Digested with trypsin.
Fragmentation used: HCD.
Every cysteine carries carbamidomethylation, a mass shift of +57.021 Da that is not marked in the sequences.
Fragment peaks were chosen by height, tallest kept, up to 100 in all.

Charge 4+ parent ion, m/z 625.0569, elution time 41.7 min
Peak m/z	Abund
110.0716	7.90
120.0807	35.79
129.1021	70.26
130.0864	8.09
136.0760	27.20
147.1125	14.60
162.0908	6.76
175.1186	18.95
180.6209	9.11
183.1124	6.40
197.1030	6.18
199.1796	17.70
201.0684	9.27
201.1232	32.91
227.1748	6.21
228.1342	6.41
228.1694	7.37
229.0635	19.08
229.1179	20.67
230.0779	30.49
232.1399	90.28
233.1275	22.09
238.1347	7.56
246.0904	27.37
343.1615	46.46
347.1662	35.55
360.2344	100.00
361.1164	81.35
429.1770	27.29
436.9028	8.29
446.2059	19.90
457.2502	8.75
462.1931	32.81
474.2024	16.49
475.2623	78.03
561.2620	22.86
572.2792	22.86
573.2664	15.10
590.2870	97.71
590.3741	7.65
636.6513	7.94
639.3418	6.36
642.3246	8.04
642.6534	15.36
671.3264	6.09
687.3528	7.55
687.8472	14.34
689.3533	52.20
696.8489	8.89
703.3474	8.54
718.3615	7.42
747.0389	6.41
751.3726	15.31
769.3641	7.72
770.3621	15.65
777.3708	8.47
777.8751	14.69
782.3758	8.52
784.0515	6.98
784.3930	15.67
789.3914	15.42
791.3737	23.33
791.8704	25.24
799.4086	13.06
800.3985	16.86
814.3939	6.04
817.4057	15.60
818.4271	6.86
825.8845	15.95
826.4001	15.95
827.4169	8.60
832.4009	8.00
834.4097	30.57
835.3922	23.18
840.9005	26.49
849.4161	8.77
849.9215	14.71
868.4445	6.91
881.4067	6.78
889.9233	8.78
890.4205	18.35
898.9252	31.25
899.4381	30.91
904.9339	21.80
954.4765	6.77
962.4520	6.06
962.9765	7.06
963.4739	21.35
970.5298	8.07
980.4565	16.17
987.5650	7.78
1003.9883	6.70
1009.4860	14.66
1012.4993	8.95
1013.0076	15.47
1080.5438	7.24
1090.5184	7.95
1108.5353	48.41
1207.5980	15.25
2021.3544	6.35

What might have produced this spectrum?
MNDIVKEFEDRGFVQVDDGRK (prob. 99%)

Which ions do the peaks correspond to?
120.0807 is immonium F, 129.1021 is y1-H2O, 130.0864 is y1-NH3, 147.1125 is y1, 180.6209 is y3^2, 201.1232 is internal-DI-CO, 228.1342 is internal-VQ, 228.1694 is internal-VK, 229.0635 is b2-NH3, 229.1179 is internal-DI, 230.0779 is internal-ND, 238.1347 is y4^2, 246.0904 is b2, 343.1615 is internal-NDI, 360.2344 is y3, 361.1164 is b3, 446.2059 is a4, 457.2502 is y4-H2O, 474.2024 is b4, 475.2623 is y4, 572.2792 is y5-H2O, 573.2664 is b5, 590.2870 is y5, 636.6513 is b16^3, 642.3246 is y16^3, 642.6534 is y16^3 M+1, 687.3528 is y12-H2O^2, 687.8472 is y12-NH3^2, 689.3533 is y6, 751.3726 is y19^3, 782.3758 is b13-H2O^2, 789.3914 is y20^3, 791.3737 is b13^2, 791.8704 is b13^2 M+1, 799.4086 is y7-H2O, 800.3985 is y7-NH3, 817.4057 is y7, 825.8845 is y14-NH3^2, 832.4009 is b14-NH3^2, 834.4097 is y14^2, 840.9005 is b14^2, 889.9233 is y15-H2O^2, 890.4205 is y15-NH3^2, 898.9252 is y15^2, 904.9339 is b15^2, 954.4765 is b16^2, 962.9765 is y16^2, 1003.9883 is y17-NH3^2, 1012.4993 is y17^2, 1013.0076 is y17^2 M+1

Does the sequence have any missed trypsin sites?
3, on the C-terminal side of K6, R11 and R20.

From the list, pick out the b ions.
b2, b3, b4, b5, b13, b14, b15 and b16.

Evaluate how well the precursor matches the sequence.
The mass error is -3.3 ppm, as the calculated m/z is 625.0590.

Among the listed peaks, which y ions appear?
y1, y3, y4, y5, y6, y7, y14, y15, y16, y17, y19 and y20.